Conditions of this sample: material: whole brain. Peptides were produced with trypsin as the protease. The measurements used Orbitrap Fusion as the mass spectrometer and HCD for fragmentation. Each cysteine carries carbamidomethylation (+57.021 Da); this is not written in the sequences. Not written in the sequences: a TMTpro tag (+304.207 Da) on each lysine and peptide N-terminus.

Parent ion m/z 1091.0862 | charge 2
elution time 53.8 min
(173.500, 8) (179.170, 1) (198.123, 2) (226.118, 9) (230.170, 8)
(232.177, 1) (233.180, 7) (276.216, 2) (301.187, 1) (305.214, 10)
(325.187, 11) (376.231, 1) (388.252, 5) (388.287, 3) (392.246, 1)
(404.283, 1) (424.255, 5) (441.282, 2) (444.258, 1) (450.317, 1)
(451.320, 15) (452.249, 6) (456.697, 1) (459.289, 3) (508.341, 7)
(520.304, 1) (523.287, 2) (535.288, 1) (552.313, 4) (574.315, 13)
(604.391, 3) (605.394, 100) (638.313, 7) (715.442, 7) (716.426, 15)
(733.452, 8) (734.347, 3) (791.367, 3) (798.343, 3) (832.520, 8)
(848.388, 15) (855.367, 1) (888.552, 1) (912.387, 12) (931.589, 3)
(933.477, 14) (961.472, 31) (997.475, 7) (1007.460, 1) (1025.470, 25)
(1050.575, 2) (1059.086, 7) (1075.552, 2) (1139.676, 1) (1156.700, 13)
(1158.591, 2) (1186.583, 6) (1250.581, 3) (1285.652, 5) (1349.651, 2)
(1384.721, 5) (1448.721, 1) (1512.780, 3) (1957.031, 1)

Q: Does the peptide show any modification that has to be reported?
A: Yes. Reportable: oxidation on M1.

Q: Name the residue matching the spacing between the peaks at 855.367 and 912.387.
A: Observed 57.020, residue mass 57.021, matched to glycine (G).

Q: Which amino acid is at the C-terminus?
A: Lysine, K.

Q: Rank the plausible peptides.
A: M(ox)ADCGGLPQVVQPGK
Confidence: almost certain

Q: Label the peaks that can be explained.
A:
y1 451.320
y2 508.341
y3 605.394
y4 733.452
y5 832.520
y6 931.589
y8 1156.700
b1 452.249
b2 523.287
b3 638.313
b4 798.343
b5 855.367
b6 912.387
b7 1025.470
b9 1250.581
b10 1349.651
b11 1448.721
y4-H2O 715.442
y4-NH3 716.426
y8-NH3 1139.676
b2-CH4SO 459.289
b3-CH4SO 574.315
b4-CH4SO 734.347
b5-CH4SO 791.367
b6-CH4SO 848.388
b7-CH4SO 961.472
b7-H2O 1007.460
b9-CH4SO 1186.583
b10-CH4SO 1285.652
b11-CH4SO 1384.721
b12-CH4SO 1512.780
a1 424.255
a7 997.475
precursor-CH4SO++ 1059.086
int. PQ-CO 198.123
int. PQ 226.118
int. PQV 325.187
int. PQVVQ 552.313
cleaved tag 305.214